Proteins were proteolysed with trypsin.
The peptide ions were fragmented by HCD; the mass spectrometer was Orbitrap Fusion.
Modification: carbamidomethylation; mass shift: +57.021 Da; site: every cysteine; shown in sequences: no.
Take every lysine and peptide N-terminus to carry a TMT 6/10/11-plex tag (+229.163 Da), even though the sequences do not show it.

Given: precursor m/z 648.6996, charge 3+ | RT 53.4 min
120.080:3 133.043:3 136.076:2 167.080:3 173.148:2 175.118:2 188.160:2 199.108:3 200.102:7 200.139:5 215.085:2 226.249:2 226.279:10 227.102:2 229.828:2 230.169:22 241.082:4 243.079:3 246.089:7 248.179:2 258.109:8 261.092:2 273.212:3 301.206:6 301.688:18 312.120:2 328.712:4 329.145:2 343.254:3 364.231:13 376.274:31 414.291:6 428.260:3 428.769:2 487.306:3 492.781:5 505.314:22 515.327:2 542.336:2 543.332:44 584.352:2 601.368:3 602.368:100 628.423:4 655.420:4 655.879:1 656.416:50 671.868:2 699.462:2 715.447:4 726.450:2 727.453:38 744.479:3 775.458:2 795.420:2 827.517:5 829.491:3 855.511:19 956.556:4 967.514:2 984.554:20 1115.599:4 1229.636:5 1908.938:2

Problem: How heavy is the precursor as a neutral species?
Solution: Neutral mass = 3 × (m/z − 1.00728) = 1943.077 Da.

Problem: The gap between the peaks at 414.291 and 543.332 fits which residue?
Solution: Difference 129.041, in line with glutamate (E) (residue mass 129.043).

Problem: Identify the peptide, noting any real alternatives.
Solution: ALEIAQEMNIPEK
Match confidence: 99%

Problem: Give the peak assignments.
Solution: y1 at 376.274, y2 at 505.314, y3 at 602.368, y3++ at 301.688, y4 at 715.447, y5 at 829.491, b1 at 301.206, b2 at 414.291, b3 at 543.332, b4 at 656.416, b5 at 727.453, b6 at 855.511, b7 at 984.554, b8 at 1115.599, b9 at 1229.636, y2-H2O at 487.306, a1 at 273.212, a4 at 628.423, a5 at 699.462, a6 at 827.517, a7 at 956.556, internal PE-CO at 199.108, internal AQ at 200.102, internal PE at 227.102, internal EM-H2O at 243.079, internal MN at 246.089, internal QE at 258.109, internal EM at 261.092, internal AQE at 329.145, whole tag at 230.169

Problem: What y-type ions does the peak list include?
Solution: y1, y2, y3, y4 and y5.

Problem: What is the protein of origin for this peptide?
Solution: Pogo transposable element with KRAB domain (POGK, Q9P215), residues 289 to 301.

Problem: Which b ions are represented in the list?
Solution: b1, b2, b3, b4, b5, b6, b7, b8 and b9.